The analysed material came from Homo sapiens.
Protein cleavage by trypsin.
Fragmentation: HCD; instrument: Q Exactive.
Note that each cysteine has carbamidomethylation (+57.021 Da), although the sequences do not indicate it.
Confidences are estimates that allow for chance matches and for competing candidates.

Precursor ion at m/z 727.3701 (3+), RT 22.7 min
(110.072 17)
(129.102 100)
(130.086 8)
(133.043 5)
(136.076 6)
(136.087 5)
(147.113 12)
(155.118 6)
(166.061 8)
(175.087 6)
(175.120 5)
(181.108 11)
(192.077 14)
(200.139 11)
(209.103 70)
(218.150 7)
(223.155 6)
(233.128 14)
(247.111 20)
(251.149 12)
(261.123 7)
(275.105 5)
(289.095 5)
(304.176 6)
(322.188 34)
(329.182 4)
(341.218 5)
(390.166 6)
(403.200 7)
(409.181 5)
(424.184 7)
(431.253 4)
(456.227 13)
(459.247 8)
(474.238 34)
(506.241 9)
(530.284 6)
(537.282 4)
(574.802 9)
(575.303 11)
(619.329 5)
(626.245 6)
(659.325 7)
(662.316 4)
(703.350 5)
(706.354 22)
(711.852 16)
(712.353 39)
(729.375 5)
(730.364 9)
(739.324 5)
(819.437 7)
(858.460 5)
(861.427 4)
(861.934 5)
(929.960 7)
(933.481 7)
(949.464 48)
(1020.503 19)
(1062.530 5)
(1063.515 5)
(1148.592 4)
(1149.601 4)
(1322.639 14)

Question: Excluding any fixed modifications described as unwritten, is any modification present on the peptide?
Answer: Yes, it carries deamidation on Q6.

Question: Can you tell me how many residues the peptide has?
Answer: It contains 19 residues.

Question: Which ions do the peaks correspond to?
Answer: 147.11 is y1 +K, 218.15 is y2 +A, 506.24 is y4 +CQ, 619.33 is y5 +L, 706.35 is y6 +S, 819.44 is y7 +I, 933.48 is y8 +N, 1062.53 is y9 +E, 1322.64 is y11 +PY, 861.43 is y15^2, 929.96 is y16^2 +H, 209.10 is b2 +AH, 322.19 is b3 +L, 459.25 is b4 +H, 530.28 is b5 +A, 659.33 is b6 +Q(deam), 730.36 is b7 +A, 858.46 is b8 +K, 129.10 is y1-H2O, 130.09 is y1-NH3, 200.14 is y2-H2O, 329.18 is y3-NH3, 304.18 is b3-H2O, 712.35 is b7-H2O, 181.11 is a2, 431.25 is a4, 223.16 is int. HL-CO, 233.13 is int. PY-CO, 251.15 is int. HL, 261.12 is int. PY, 289.10 is int. CQ, 390.17 is int. PYE, 409.18 is int. HAQ(deam)A, 474.24 is int. ISLC, 110.07 is imm(H), 133.04 is imm(C(cam)), 136.08 is imm(Y), 861.93 is y15^2 M+1

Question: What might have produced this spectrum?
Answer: AHLHAQ(deam)AKPYENISLCQAK
Estimated probability: 0.99
Could also be: -

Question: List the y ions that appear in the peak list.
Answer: y1, y2, y4, y5, y6, y7, y8, y9, y11, y15 and y16.

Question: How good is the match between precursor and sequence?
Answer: Since the calculated m/z is 727.3688, the error works out to +1.9 ppm.